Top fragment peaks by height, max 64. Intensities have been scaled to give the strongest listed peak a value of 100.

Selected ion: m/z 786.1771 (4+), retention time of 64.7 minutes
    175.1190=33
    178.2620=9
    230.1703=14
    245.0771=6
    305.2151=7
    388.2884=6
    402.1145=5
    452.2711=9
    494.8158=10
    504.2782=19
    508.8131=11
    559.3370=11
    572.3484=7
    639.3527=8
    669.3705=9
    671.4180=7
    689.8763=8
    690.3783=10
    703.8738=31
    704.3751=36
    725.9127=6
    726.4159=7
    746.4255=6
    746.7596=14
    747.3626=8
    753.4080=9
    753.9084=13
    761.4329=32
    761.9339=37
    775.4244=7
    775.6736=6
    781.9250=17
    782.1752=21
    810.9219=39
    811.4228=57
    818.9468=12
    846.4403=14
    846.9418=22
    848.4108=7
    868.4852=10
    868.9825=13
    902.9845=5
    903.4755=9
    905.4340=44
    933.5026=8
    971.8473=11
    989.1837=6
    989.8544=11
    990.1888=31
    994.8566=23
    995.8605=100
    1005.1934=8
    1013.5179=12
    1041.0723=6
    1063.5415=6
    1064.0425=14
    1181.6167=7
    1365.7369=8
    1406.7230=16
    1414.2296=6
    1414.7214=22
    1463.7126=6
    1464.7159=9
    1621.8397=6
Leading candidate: [+304.2071]-RQVQSLTC[+57.0215]EVDALK[+304.2071]GTNESLER, 99%
Modified residues: a TMTpro tag on the N-terminus, carbamidomethylation on C8 and a TMTpro tag on K14
Elemental formula: C119[13C]14H227N35[15N]4O45S
Calculated mass: 3140.6745 Da
Bonds covered: 14 of 21
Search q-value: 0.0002
Protein's organism: Mus musculus
Precursor neutral mass: 3140.679 Da
Fragment ions:
811.4228: b11(2+) 13C
905.4340: y8
810.9219: b11(2+)
761.9339: y11(2+) 13C
704.3751: b9(2+) 13C
175.1190: y1
761.4329: y11(2+)
990.1888: b21(3+) 13C
703.8738: b9(2+)
846.9418: b12(2+) 13C
782.1752: precursor-NH3(4+) 13C
504.2782: y4
781.9250: precursor-NH3(4+)
846.4403: b12(2+)
1064.0425: y16(2+) 13C
746.7596: b14(3+) 13C
753.9084: b10(2+) 13C
868.9825: y13(2+) 13C
818.9468: y12(2+)
559.3370: b7(2+)
508.8131: b6(2+)
989.8544: b21(3+)
868.4852: y13(2+)
669.3705: y9(2+)
753.4080: b10(2+)
452.2711: b5(2+)
639.3527: b8(2+)
747.3626: y6
726.4159: y10(2+) 13C
305.2151: cleaved tag
572.3484: b2-NH3
848.4108: y7
671.4180: b3-NH3
1063.5415: y16(2+)
746.4255: b14(3+)
725.9127: y10(2+)
902.9845: b13(2+)

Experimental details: Sample organism: Mus musculus. Sample conditions: material: heart. Digestion of the proteins employed trypsin. Run on Orbitrap Fusion Lumos, fragmented with HCD.